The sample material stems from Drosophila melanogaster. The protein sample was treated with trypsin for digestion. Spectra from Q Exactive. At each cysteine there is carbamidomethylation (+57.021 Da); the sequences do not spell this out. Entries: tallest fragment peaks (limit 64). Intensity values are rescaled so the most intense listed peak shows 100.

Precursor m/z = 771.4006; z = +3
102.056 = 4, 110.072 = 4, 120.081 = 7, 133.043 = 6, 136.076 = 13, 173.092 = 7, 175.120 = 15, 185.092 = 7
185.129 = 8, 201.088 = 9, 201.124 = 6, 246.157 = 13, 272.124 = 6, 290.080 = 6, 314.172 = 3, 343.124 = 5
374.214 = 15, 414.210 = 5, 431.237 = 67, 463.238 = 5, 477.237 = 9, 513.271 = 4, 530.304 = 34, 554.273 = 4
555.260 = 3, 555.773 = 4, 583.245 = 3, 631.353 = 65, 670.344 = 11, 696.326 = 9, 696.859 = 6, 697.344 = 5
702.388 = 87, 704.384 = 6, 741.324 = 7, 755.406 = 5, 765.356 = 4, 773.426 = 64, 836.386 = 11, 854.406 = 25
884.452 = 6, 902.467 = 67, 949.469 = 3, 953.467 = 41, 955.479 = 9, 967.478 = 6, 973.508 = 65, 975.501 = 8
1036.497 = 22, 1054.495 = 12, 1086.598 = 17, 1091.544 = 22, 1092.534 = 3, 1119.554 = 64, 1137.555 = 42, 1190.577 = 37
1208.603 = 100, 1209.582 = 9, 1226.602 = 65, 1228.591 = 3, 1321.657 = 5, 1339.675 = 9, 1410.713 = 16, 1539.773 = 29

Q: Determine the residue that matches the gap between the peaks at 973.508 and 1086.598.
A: That is a gap of 113.090, so it matches leucine or isoleucine (L/I) (residue mass 113.084).

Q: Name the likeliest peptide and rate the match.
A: {"TSAADHISAVTTAIAEAATVGQAR": "confident"}

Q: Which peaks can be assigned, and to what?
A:
102.056  immonium E
110.072  immonium H
173.092  int TA
175.120  y1
185.129  int AI
201.088  int AE
201.124  int IS
246.157  y2
272.124  int AEA
314.172  int IAE
374.214  y3
414.210  y4-17
431.237  y4
477.237  b10^2
513.271  y5-17
530.304  y5
583.245  b6
631.353  y6
670.344  b14^2
696.326  b7
696.859  b15-18^2
702.388  y7
755.406  y8-18
765.356  b8-18
773.426  y8
836.386  b9-18
854.406  b9
884.452  y9-18
902.467  y9
953.467  b10
955.479  y10-18
973.508  y10
1036.497  b11-18
1086.598  y11
1137.555  b12-18
1208.603  b13-18
1226.602  b13
1321.657  b14-18
1339.675  b14
1410.713  b15
1539.773  b16

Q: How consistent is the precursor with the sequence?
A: The m/z calculates to 771.3995, so the error is +1.4 ppm.

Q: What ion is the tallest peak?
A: m/z 1208.603 is b13-18: the first 13 residues (TSAADHISAVTTA), charge 1+ after loss of water.

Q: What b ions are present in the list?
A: b6, b7, b9, b10, b13, b14, b15 and b16.

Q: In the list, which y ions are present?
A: y1, y2, y3, y4, y5, y6, y7, y8, y9, y10 and y11.